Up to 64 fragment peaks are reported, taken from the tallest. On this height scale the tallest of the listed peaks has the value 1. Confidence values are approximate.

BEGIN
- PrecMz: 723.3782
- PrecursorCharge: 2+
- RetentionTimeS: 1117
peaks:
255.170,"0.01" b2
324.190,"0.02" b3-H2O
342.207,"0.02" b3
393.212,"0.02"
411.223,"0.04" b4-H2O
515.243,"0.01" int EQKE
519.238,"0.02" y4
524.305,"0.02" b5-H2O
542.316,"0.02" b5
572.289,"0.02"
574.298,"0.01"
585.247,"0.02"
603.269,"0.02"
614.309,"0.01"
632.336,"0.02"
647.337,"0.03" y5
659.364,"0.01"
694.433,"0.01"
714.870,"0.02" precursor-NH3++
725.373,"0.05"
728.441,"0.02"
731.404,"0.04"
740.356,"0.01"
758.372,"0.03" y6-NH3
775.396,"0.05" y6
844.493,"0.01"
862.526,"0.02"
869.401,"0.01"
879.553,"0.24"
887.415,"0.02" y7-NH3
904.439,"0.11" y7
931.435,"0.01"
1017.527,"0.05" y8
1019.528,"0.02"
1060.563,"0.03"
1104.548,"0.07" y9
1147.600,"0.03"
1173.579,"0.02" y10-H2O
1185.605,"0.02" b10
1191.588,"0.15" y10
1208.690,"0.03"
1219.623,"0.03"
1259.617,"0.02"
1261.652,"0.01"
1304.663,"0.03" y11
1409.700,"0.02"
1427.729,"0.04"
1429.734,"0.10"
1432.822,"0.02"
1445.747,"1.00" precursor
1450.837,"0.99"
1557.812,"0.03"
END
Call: [+27.9949]-IISSIEQKEENK
Chance of being right: 85%
Modifications: formylation on the N-terminus | Monoisotopic mass: 1444.7409 Da | Precursor mass error: +0.6 ppm | Explained intensity: 48% | Species: Mus musculus | Observed mass: 1444.742 Da | Residues whose order the peaks leave open: N11-K12

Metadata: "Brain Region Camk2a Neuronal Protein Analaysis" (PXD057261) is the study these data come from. The origin of the sample is Mus musculus. Sample conditions: extract: BONCAT-labelled protein enrichment (DBCO beads). Cleavage enzyme: trypsin. Instrument: timsTOF Pro.